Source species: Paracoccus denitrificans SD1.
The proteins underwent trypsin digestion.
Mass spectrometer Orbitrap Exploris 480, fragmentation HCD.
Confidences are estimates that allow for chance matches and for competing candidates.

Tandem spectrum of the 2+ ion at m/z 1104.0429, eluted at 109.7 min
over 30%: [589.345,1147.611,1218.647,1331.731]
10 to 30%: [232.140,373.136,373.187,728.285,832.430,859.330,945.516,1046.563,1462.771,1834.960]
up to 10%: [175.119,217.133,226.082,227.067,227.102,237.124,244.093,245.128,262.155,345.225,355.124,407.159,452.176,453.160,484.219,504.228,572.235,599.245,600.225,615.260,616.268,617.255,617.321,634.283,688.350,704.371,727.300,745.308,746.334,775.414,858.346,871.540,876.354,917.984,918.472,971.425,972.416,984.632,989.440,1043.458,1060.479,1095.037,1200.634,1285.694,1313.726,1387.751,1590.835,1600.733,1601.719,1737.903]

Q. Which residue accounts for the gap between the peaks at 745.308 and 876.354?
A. Peak-to-peak difference 131.046; matches methionine (M), residue mass 131.040.

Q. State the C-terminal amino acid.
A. Arginine [R].

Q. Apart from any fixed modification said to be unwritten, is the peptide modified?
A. Negative.

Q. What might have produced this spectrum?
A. QDEPFQMLATTLGADPFIGR
Match probability: 99%

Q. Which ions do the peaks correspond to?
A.
589.345: y5
1218.647: y12
1147.611: y11
1331.731: y13
832.430: y8
373.187: PFQ internal
1462.771: y14
1046.563: y10
232.140: y2
945.516: y9
859.330: b7-17
373.136: b3
1834.960: y17
728.285: b6-17
1590.835: y15
1095.037: precursor-18^2
704.371: y6
244.093: b2
504.228: PFQM internal
600.225: b5-17
217.133: PF-28 internal
355.124: b3-18
876.354: b7
688.350: PFQMLA internal
245.128: PF internal
453.160: b4-17
617.255: b5
775.414: y7
972.416: b8-17
989.440: b8
227.102: EP internal
175.119: y1
745.308: b6
1737.903: y16
727.300: b6-18
1601.719: b15-17
1060.479: b9
227.067: b2-17
1600.733: b15-18
345.225: y3
599.245: b5-18
1043.458: b9-17
226.082: b2-18
1200.634: y12-18
917.984: y17^2
971.425: b8-18
858.346: b7-18
1313.726: y13-18
452.176: b4-18

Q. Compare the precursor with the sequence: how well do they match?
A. Referenced to the computed m/z of 1104.0437, the error is -0.7 ppm.

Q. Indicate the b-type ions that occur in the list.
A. b2, b3, b5, b6, b7, b8 and b9.

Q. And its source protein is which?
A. Large ribosomal subunit assembly factor BipA (bipA, A1B997), residues 201 to 220.

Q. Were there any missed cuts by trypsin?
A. Missed cleavages: none.